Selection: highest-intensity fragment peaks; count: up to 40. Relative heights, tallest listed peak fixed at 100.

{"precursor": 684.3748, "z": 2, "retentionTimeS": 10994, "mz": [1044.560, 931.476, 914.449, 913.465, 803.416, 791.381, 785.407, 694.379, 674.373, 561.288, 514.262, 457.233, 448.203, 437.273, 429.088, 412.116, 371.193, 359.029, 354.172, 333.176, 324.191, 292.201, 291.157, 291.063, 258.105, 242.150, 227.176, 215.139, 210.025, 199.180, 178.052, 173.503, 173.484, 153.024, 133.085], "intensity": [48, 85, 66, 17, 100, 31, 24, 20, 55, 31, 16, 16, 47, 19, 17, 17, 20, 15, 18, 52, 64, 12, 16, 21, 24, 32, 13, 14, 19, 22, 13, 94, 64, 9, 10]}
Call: (-17.03)-QVILQELLDGEK (confidence 0.99)
Modified residues: cyclisation to pyroglutamate on the N-terminus
Formula: C61H102N14O21
Mass error: +0.5 ppm
Explained intensity: 64%
Cleavages seen: 7 of 11
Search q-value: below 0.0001
Source protein: WD repeat- and FYVE domain-containing protein 4 (Wdfy4, E9Q2M9)
Residues: 2376-2387
Protein's organism: Mus musculus
Measured neutral mass: 1366.735 Da
Order taken from the database: Q1-I3, G10-K12
Ion assignments: IL-CO internal at 199.180, IL internal at 227.176, LQ internal at 242.150, b3 at 324.191, y3 at 333.176, LQE internal at 371.193, b4 at 437.273, y4 at 448.203, y8-H2O^2 at 457.233, y5 at 561.288, y6 at 674.373, b6 at 694.379, y7-H2O at 785.407, y7 at 803.416, y8-H2O at 913.465, y8-NH3 at 914.449, y8 at 931.476, y9 at 1044.560

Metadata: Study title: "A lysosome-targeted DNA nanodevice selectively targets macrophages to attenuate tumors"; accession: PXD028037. The biological source of the sample is Mus musculus. Proteolysis was carried out with trypsin. The peptide ions were fragmented by HCD; the mass spectrometer was Orbitrap Fusion Lumos.